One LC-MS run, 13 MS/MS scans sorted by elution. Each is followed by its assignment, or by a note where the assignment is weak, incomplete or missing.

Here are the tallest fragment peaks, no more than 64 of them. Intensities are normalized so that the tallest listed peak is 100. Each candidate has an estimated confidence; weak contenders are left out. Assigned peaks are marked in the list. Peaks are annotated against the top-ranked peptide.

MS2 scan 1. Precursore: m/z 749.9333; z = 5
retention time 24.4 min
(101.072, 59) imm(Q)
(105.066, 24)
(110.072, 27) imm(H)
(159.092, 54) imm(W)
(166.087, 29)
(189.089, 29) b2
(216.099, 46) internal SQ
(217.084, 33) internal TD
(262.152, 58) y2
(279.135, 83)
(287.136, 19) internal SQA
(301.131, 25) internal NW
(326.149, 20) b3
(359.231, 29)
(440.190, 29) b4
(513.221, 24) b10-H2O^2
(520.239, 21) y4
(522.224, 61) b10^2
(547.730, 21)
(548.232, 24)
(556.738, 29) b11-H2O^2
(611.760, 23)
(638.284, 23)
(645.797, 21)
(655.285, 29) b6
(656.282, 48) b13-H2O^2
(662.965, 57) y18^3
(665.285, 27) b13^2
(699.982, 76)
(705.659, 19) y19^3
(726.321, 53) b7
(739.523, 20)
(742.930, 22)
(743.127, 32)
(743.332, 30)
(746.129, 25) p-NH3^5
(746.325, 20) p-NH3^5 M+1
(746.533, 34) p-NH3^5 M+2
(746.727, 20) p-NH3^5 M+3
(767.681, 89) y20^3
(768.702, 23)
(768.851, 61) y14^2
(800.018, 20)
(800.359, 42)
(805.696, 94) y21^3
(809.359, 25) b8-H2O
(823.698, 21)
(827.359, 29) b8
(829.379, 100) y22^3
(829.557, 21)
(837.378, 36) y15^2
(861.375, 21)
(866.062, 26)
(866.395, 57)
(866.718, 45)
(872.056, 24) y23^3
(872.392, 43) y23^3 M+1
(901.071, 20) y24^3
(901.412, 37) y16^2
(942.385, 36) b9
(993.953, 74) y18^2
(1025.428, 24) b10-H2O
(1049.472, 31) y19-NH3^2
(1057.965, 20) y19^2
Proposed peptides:
1) STHNSQATDTSQANWQGQQHGSSAENSQQKEESR picked at isotope +2 [0.95]
Calculated monoisotopic mass: 3742.6188 Da
Bonds covered: 19 of 33
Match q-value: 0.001
Measured neutral mass: 3744.630 Da (M+2 peak)

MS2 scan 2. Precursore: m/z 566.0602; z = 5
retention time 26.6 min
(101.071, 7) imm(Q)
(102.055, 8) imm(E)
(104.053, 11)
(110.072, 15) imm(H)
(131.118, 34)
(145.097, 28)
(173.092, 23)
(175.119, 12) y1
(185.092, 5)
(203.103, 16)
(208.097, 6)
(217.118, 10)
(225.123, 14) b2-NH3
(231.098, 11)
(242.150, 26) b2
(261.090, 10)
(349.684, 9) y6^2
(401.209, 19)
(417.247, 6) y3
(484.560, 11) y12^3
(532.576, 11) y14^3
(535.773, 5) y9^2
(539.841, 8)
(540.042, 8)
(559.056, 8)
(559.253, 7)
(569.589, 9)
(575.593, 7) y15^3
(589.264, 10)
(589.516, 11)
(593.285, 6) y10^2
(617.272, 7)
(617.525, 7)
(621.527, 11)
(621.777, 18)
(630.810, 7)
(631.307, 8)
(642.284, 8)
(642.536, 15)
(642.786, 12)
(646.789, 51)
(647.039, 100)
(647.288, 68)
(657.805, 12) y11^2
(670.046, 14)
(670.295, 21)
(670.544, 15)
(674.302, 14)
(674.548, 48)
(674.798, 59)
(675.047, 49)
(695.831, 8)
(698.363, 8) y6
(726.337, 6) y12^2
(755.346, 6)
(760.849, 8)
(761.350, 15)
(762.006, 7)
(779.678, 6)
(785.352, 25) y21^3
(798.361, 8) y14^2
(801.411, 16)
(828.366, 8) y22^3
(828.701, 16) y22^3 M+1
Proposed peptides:
1) LQTEASRAEDESGHEDRTDSGHIER picked at isotope +1 [0.99]
Calculated monoisotopic mass: 2824.2608 Da
Bonds covered: 12 of 24
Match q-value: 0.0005
Measured neutral mass: 2825.265 Da (M+1 peak)

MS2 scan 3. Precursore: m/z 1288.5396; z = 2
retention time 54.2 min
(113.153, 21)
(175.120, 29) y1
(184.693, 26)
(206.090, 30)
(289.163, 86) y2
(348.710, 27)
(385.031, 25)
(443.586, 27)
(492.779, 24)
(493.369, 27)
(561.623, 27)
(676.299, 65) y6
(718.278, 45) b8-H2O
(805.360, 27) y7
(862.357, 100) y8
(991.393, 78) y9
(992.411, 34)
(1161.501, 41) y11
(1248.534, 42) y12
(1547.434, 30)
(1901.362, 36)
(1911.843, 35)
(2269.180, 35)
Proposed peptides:
1) TGNSSSMAGSNGEFSGIEGEGTNDNR picked at isotope +1 [0.85]
Calculated monoisotopic mass: 2574.0525 Da
Bonds covered: 8 of 25
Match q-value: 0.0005
Measured neutral mass: 2575.065 Da (M+1 peak)

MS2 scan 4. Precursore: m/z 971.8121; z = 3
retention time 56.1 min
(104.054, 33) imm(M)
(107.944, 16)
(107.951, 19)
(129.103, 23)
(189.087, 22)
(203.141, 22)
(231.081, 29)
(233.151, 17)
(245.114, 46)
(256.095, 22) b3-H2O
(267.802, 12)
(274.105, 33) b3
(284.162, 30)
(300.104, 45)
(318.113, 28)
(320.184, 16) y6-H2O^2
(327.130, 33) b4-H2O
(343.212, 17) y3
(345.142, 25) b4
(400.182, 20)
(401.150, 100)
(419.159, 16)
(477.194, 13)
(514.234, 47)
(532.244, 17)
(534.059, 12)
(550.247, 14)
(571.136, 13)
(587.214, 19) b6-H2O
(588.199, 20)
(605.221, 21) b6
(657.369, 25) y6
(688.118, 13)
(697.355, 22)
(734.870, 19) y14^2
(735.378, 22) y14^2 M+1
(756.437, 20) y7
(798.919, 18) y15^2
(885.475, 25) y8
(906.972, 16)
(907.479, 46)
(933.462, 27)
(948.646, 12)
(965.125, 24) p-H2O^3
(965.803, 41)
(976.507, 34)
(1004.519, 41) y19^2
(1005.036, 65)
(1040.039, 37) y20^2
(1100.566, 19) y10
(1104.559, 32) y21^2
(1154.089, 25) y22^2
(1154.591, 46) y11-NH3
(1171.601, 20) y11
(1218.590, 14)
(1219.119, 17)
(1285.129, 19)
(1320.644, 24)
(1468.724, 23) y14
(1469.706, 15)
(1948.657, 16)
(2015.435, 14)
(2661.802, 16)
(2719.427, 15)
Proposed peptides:
1) DGTAMEVEAGPEKKPAEANTEVLSNPAR picked at isotope +2 [0.99]
Calculated monoisotopic mass: 2910.4029 Da
Bonds covered: 14 of 27
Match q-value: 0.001
Measured neutral mass: 2912.414 Da (M+2 peak)

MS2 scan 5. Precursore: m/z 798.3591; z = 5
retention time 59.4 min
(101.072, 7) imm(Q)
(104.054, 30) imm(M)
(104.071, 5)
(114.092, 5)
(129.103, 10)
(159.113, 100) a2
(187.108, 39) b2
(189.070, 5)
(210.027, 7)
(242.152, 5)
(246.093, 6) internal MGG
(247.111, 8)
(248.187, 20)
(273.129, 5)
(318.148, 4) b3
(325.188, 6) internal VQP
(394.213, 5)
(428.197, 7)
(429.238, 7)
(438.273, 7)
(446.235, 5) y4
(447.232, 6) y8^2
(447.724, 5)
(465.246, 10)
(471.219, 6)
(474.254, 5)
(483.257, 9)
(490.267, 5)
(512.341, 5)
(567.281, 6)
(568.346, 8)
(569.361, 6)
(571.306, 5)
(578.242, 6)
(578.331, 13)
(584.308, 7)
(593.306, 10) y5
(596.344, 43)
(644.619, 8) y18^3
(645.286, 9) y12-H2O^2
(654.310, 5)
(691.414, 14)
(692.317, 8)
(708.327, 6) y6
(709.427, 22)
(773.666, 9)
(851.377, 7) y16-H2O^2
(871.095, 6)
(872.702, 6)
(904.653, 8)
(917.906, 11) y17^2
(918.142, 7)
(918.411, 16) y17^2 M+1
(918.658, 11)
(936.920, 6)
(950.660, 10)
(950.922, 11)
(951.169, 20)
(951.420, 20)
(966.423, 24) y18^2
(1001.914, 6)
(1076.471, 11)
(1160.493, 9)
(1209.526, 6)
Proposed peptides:
1) SVMGGTVQPHSAMAQSVDEAAPDHSSTPSDDGKDFPSSR picked at isotope +2 [0.60]
Measured neutral mass: 3986.759 Da (M+2 peak)

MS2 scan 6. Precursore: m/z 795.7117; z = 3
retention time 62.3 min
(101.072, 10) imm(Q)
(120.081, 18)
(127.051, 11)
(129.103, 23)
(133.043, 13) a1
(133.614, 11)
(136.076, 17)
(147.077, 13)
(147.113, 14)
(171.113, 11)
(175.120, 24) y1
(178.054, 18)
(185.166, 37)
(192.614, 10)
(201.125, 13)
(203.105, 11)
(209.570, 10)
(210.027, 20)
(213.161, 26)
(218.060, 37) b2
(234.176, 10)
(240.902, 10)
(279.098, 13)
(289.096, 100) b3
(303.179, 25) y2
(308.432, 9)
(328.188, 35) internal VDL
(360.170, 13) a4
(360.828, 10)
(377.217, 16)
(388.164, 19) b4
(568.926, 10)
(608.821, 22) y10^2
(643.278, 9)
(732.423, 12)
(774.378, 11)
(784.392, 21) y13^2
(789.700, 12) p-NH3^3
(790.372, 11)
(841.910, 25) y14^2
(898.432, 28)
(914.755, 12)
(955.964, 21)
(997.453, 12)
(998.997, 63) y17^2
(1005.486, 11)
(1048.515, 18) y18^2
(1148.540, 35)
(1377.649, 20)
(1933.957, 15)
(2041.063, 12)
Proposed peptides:
1) C[Carbamidomethyl]GAVSNLDHVDLEGSRELEQR picked at isotope +1 [0.85]
Calculated monoisotopic mass: 2383.1186 Da
Bonds covered: 8 of 20
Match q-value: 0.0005
Measured neutral mass: 2384.113 Da (M+1 peak)

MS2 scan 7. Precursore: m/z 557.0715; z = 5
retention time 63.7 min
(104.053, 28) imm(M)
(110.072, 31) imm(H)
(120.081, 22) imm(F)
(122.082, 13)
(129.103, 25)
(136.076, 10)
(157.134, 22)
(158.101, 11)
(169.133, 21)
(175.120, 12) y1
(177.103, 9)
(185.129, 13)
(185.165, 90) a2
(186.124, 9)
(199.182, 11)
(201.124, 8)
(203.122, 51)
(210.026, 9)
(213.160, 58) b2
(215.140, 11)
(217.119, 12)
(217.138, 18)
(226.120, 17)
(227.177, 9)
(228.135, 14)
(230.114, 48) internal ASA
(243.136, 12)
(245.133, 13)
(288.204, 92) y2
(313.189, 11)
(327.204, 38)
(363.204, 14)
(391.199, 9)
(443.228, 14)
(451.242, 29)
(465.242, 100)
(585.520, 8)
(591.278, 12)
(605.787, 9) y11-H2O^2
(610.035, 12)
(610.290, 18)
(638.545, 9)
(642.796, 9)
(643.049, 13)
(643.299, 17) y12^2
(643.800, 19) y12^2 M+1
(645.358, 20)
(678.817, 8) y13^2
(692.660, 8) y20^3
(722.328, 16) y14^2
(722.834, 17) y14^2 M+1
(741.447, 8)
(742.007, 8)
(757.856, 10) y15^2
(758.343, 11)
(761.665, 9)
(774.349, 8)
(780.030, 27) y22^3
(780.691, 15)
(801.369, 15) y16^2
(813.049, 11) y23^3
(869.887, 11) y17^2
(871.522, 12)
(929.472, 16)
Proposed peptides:
1) VLMVDFHSLHSASAGGSRDDHSADLR picked at isotope +1 [0.99]
Calculated monoisotopic mass: 2779.3096 Da
Bonds covered: 12 of 25
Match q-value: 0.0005
Measured neutral mass: 2780.321 Da (M+1 peak)

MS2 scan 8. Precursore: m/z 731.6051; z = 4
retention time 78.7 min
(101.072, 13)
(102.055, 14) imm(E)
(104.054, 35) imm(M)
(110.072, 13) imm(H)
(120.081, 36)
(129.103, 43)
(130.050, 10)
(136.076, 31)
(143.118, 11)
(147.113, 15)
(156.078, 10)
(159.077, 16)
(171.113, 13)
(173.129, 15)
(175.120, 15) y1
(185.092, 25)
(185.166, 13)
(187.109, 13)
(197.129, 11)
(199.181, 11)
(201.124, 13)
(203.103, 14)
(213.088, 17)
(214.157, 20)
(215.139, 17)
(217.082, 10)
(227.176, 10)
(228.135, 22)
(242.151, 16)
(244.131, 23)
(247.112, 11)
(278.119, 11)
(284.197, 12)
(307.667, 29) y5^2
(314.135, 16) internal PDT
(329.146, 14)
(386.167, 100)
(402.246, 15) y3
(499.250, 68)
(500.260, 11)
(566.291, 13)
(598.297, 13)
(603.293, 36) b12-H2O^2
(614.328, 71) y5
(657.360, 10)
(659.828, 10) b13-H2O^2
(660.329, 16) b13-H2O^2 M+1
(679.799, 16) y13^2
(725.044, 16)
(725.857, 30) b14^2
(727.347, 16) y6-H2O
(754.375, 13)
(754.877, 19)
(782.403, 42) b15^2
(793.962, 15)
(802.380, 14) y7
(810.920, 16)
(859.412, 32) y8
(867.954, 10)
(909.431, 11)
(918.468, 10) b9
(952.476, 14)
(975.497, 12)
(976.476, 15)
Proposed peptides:
1) SGHVSHSLLM[Oxidation]GTINIPDTGEGGMPDLNR picked at isotope +2 [0.90]
Calculated monoisotopic mass: 2920.3807 Da
Bonds covered: 8 of 27
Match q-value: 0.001
Measured neutral mass: 2922.391 Da (M+2 peak)

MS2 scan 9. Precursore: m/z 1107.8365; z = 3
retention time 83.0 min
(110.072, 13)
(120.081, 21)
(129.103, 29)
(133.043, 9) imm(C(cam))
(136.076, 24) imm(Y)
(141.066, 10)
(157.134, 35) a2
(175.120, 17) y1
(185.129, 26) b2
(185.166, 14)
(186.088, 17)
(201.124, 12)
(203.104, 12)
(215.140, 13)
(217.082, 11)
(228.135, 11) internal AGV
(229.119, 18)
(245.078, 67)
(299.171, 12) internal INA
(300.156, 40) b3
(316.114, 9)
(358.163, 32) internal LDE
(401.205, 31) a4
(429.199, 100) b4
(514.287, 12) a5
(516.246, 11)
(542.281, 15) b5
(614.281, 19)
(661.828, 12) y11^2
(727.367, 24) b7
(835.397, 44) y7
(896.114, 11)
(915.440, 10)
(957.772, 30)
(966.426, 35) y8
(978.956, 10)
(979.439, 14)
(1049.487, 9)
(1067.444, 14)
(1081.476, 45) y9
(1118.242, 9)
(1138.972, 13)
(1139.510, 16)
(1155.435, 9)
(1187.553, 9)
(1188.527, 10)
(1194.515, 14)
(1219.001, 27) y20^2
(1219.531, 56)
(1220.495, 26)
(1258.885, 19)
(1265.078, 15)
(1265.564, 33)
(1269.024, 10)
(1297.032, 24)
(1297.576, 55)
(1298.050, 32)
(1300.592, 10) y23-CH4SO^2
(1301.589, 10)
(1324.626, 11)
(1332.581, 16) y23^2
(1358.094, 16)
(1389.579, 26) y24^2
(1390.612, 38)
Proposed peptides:
1) ALDEINAGVC[Carbamidomethyl]DGM[Oxidation]TYEEIKIDMPEEYAAR picked at isotope +2 [0.90]
Calculated monoisotopic mass: 3318.4730 Da
Bonds covered: 12 of 28
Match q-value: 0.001
Measured neutral mass: 3320.488 Da (M+2 peak)

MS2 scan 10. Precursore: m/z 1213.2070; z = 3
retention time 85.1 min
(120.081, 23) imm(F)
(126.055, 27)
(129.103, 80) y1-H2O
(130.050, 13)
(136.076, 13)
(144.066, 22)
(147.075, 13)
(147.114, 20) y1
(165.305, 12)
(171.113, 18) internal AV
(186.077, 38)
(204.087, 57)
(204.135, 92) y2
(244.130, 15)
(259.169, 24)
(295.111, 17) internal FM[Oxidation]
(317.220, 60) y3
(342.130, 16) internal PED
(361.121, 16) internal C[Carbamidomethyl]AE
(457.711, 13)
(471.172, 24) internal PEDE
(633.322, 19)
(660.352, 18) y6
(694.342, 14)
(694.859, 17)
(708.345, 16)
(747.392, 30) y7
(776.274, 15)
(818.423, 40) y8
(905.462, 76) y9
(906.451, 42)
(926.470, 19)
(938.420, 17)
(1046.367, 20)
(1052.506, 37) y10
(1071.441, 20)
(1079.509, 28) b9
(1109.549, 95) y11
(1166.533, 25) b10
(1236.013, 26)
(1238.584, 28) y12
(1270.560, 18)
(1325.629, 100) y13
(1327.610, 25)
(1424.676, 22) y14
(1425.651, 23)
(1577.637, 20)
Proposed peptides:
1) EVKEDLFM[Oxidation]ASPEDEGSC[Carbamidomethyl]AEAVSEGFSASDDILGK picked at isotope +2 [0.90]
Calculated monoisotopic mass: 3634.5815 Da
Bonds covered: 14 of 33
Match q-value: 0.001
Measured neutral mass: 3636.599 Da (M+2 peak)

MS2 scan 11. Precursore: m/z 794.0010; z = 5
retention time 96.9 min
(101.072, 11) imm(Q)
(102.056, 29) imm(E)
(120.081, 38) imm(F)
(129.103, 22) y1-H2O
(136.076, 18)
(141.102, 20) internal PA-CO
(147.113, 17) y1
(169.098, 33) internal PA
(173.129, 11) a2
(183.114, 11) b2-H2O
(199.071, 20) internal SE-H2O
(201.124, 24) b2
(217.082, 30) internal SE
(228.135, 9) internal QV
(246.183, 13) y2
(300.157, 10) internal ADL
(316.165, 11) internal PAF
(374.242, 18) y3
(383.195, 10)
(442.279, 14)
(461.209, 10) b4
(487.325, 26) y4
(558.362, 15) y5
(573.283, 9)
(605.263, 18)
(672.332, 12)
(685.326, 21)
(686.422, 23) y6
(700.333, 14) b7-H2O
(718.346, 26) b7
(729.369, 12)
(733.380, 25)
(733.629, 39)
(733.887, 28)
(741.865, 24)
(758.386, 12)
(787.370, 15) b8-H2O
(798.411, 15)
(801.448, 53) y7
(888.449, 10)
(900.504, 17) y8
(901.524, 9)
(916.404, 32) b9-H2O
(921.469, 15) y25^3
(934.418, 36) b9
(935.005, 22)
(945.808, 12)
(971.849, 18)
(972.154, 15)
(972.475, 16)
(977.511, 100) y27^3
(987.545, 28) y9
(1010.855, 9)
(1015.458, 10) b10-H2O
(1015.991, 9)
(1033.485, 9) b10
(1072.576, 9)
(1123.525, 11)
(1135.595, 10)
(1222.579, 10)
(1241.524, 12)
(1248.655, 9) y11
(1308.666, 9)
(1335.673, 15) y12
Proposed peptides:
1) LSEMTGVSEVPAFSSDAHADLEKIISNFSVDQALQVK picked at isotope +3 [0.90]
Calculated monoisotopic mass: 3961.9619 Da
Bonds covered: 17 of 36
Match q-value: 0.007
Measured neutral mass: 3964.969 Da (M+3 peak)

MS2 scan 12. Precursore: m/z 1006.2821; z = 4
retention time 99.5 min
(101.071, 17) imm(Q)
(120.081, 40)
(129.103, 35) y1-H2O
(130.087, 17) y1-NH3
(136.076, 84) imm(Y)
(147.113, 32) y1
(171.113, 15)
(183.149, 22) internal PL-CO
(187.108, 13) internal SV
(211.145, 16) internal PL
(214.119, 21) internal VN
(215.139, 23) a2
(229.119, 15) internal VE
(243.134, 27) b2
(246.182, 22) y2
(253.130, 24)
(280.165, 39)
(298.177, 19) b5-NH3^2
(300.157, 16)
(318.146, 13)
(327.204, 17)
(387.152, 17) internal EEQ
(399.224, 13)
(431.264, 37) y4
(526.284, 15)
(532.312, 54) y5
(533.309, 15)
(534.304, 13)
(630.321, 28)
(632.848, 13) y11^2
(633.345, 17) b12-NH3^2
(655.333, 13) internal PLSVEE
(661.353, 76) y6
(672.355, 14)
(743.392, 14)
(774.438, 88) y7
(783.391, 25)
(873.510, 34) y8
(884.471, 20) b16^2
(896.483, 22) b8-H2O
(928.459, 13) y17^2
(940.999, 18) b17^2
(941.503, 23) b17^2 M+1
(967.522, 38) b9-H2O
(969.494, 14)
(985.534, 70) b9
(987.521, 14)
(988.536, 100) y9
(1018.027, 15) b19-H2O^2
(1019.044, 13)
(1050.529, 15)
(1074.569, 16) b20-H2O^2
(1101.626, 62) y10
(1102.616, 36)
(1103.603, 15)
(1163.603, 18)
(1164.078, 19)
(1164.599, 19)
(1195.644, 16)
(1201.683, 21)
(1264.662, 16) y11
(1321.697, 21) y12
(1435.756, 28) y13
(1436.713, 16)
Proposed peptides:
1) ELLKQSQSAPLSVEEQIATIYTGVNGYLDVLETGQVK picked at isotope +1 [0.80]
2) ELLKQSQSAPLSVEEQIATIYTGVN[Deamidated]GYLDVLETGQVK [0.10]
Measured neutral mass: 4021.099 Da (M+1 peak)

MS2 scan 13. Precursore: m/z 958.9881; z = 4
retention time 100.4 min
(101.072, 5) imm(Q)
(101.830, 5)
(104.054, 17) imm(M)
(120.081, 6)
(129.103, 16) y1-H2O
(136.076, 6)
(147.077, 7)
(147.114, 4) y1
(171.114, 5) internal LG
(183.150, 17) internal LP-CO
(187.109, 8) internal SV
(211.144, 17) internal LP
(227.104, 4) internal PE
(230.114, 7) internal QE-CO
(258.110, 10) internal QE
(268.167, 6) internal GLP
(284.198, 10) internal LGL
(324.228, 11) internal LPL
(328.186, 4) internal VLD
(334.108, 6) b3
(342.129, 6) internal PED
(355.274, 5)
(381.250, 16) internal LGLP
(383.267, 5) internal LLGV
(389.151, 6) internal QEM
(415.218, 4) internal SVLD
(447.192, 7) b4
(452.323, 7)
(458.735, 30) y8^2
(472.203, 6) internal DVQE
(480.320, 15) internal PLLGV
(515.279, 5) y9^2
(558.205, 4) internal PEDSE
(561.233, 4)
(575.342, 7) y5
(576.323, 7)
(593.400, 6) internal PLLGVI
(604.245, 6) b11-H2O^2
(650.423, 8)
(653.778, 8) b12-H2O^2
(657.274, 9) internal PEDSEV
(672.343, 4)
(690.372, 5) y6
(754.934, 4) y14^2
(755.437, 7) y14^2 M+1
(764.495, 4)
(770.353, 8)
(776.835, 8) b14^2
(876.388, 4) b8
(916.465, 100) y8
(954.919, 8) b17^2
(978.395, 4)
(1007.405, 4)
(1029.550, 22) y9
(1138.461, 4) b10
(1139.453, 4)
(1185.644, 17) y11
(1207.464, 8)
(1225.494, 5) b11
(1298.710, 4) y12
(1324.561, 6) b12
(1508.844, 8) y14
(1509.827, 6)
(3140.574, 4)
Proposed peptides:
1) SDMIKGEDMMSVLDVQEMLGLPLLGVIPEDSEVIK picked at isotope +2 [0.99]
Calculated monoisotopic mass: 3829.9113 Da
Bonds covered: 16 of 34
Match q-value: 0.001
Measured neutral mass: 3831.923 Da (M+2 peak)

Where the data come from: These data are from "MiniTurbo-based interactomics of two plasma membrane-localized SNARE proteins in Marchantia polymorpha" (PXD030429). Origin (species): Marchantia polymorpha. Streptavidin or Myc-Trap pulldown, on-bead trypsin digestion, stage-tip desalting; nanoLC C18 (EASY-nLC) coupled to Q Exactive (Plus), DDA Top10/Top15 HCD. Enzyme used for proteolysis: trypsin. The instrument was Q Exactive, and the fragmentation method was HCD.